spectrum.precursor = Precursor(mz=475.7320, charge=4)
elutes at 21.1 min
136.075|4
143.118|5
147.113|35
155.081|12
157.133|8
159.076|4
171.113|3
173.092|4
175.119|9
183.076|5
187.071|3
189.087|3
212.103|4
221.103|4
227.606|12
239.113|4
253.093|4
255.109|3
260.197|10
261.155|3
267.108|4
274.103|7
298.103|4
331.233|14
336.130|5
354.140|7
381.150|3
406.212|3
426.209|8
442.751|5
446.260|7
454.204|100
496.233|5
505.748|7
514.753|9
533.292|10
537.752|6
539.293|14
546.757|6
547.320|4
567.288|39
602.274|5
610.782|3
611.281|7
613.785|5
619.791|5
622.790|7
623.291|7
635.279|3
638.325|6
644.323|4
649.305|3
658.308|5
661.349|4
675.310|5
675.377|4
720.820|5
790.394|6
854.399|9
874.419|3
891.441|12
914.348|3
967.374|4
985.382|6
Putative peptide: EADRLASEHTEQSDAIK 99%
Molecular formula: C77H126N24O32
Theoretical neutral mass: 1898.8970 Da
Matched intensity: 66%
Backbone bonds with an ion: 11 of 16
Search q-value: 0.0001
Taxon: Sparus aurata
Order taken from the database: E1-L5, S7-E8
Assigned peaks: 147.11 y1, 159.08 internal-AS, 173.09 a2, 183.08 b2-H2O, 187.07 internal-AD, 221.10 internal-HT-H2O, 227.61 b4-H2O^2, 239.11 internal-HT, 260.20 y2, 267.11 internal-EH, 274.10 internal-SDA, 298.10 b3-H2O, 331.23 y3, 336.13 internal-SEH-H2O, 354.14 internal-SEH, 446.26 y4, 454.20 b4-H2O, 496.23 b9-H2O^2, 505.75 y9-H2O^2, 514.75 y9^2, 533.29 y5, 546.76 b10-H2O^2, 611.28 b11-H2O^2, 613.79 y11-H2O^2, 622.79 y11^2, 623.29 y11^2 iso1, 638.33 b6-H2O, 644.32 y6-NH3, 649.31 y12-H2O^2, 658.31 y12^2, 661.35 y6, 675.31 b12-H2O^2, 790.39 y7, 854.40 b8-H2O, 874.42 y8-NH3, 891.44 y8

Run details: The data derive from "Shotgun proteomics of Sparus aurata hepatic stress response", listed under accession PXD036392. The sample under study is from Sparus aurata. Sample details: material: liver; trial: overcrowding; time: 54 days. The digesting enzyme was trypsin. Measurements were performed with Q Exactive as the instrument.